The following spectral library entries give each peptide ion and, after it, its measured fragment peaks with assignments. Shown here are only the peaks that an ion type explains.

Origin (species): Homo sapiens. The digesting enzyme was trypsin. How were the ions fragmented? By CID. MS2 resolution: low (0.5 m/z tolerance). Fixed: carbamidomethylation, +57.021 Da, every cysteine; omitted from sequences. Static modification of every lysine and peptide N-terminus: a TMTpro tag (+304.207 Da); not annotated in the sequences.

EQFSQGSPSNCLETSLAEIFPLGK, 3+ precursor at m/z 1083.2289
451.27: 5 "y1"
508.31: 10 "y2"
709.32: 7 "b3"
718.48: 100 "y4"
719.48: 36 "y4 13C"
865.55: 66 "y5"
866.55: 30 "y5 13C"
924.41: 11 "b5"
925.45: 5 "b5 13C"
935.40: 4 "b14^2"
978.66: 17 "y6"
979.61: 7 "y6 13C"
981.54: 6 "b6"
1026.46: 13 "b16-18^2"
1050.48: 5 "b7-18"
1061.97: 4 "b17-18^2"
1068.54: 27 "b7"
1069.49: 12 "b7 13C"
1070.94: 12 "b17^2"
1107.68: 7 "y7"
1108.64: 6 "y7 13C"
1126.51: 3 "b18-18^2"
1135.99: 30 "b18^2"
1178.70: 9 "y8"
1179.67: 4 "y8 13C"
1192.51: 52 "b19^2"
1266.05: 48 "b20^2"
1366.64: 4 "b10"
1768.75: 4 "b13"
1769.73: 6 "b13 13C"
Certainty: 99%

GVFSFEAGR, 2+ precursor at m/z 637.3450
286.09: 10 "y3-17"
303.17: 65 "y3"
362.22: 18 "b1"
432.14: 6 "y4"
433.27: 15 "a2"
461.29: 34 "b2"
579.20: 9 "y5"
580.47: 8 "a3"
608.35: 30 "b3"
609.23: 6 "b3 13C"
628.31: 51 "precursor-18^2"
666.36: 12 "y6"
677.37: 18 "b4-18"
695.40: 31 "b4"
813.34: 42 "y7"
824.35: 10 "b5-18"
842.43: 20 "b5"
912.42: 12 "y8"
943.50: 6 "a6"
971.45: 100 "b6"
1042.50: 26 "b7"
1099.58: 27 "b8"
1100.50: 9 "b8 13C"
Certainty: 99%

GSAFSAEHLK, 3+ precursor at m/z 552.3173
351.20: 26 "y3^2"
451.32: 100 "y1"
452.26: 11 "y1 13C"
494.81: 4 "y6^2"
520.29: 7 "b3"
564.39: 59 "y2"
565.39: 11 "y2 13C"
602.79: 32 "b9^2"
667.36: 9 "b4"
701.46: 18 "y3"
702.35: 4 "y3 13C"
736.37: 5 "b5-18"
754.34: 8 "b5"
825.39: 9 "b6"
826.38: 3 "b6 13C"
954.48: 46 "b7"
955.42: 18 "b7 13C"
Certainty: 99%

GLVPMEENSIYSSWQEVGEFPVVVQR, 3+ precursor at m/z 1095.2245
402.25: 26 "y3"
475.31: 14 "b2"
501.38: 18 "y4"
574.42: 81 "b3"
575.35: 22 "b3 13C"
697.46: 100 "y6"
698.46: 41 "y6 13C"
844.56: 69 "y7"
845.52: 35 "y7 13C"
973.58: 17 "y8"
974.55: 10 "y8 13C"
1030.60: 55 "y9"
1031.56: 40 "y9 13C"
1060.61: 9 "b7"
1078.50: 23 "b16^2"
1128.03: 20 "b17^2"
1174.61: 8 "b8"
1220.54: 7 "b19^2"
1258.65: 10 "y11"
1259.64: 8 "y11 13C"
1294.08: 17 "b20^2"
1374.75: 41 "b10"
1375.72: 30 "b10 13C"
1386.74: 7 "y12"
1392.67: 11 "b22^2"
1441.67: 8 "b23^2"
1491.74: 11 "b24^2"
1537.78: 22 "b11"
1538.78: 18 "b11 13C"
1624.81: 7 "b12"
1625.79: 7 "b12 13C"
1711.86: 8 "b13"
Certainty: 99%

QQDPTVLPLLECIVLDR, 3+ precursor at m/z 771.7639
290.14: 42 "y2"
403.26: 60 "y3"
404.27: 13 "y3 13C"
487.24: 29 "b6^2"
502.31: 37 "y4"
503.24: 14 "y4 13C"
544.35: 29 "b2-17"
614.32: 83 "y10^2"
615.39: 38 "y5"
648.85: 17 "b9^2"
670.90: 27 "y11^2"
676.37: 39 "b3"
705.89: 31 "b10^2"
856.48: 32 "b5-18"
874.43: 14 "b5"
904.48: 47 "y7"
905.39: 27 "y7 13C"
906.91: 27 "b13^2"
955.99: 54 "b14^2"
973.51: 99 "b6"
974.52: 54 "b6 13C"
1013.01: 67 "b15^2"
1017.55: 14 "y8"
1086.64: 100 "b7"
1087.60: 64 "b7 13C"
1227.68: 82 "y10"
1228.67: 77 "y10 13C"
1340.81: 11 "y11"
Certainty: 99%

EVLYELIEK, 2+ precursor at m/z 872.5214
406.20: 10 "a1"
434.21: 52 "b1"
451.33: 83 "y1"
533.32: 48 "b2"
562.35: 19 "y2-18"
580.37: 100 "y2"
618.34: 10 "a3"
646.41: 72 "b3"
647.41: 12 "b3 13C"
693.41: 64 "y3"
806.44: 45 "y4"
809.48: 62 "b4"
863.40: 35 "precursor-18^2"
935.55: 57 "y5"
936.50: 11 "y5 13C"
938.54: 91 "b5"
939.53: 17 "b5 13C"
1023.60: 11 "a6"
1051.60: 79 "b6"
1052.56: 20 "b6 13C"
1098.62: 74 "y6"
1099.53: 18 "y6 13C"
1164.70: 80 "b7"
1165.64: 23 "b7 13C"
1211.71: 54 "y7"
1212.57: 17 "y7 13C"
1293.71: 56 "b8"
1294.61: 17 "b8 13C"
1310.76: 52 "y8"
1311.68: 20 "y8 13C"
Certainty: 99%